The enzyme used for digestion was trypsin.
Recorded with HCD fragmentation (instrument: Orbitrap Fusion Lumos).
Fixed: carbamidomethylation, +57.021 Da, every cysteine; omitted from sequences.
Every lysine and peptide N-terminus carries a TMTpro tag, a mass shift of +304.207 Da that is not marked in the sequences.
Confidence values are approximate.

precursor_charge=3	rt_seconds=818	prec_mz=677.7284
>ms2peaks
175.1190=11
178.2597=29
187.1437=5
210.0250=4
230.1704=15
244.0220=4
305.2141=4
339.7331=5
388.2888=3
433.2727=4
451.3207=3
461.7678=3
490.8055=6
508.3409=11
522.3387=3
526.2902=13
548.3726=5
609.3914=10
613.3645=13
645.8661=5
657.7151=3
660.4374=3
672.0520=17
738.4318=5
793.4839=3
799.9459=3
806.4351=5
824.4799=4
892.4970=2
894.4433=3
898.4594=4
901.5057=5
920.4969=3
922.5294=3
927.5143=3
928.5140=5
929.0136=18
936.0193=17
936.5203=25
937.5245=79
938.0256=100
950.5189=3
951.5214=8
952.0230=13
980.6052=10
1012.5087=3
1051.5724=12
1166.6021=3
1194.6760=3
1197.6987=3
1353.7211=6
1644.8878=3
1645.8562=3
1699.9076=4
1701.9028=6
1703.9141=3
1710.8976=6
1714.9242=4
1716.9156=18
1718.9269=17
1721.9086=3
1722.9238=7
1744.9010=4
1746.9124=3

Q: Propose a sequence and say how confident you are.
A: QKDEEDKAR
Estimated confidence: almost certain

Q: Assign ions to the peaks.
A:
m/z 175.1190: y1
m/z 305.2141: intact tag
m/z 339.7331: y3^2+
m/z 433.2727: b1
m/z 461.7678: y5^2+
m/z 490.8055: b3^2+
m/z 526.2902: y6^2+
m/z 672.0520: prec-17^3+
m/z 793.4839: y4
m/z 799.9459: y8^2+
m/z 922.5294: y5
m/z 980.6052: b3
m/z 1051.5724: y6
m/z 1166.6021: y7
m/z 1353.7211: b6

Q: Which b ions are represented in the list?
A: b1, b3 and b6.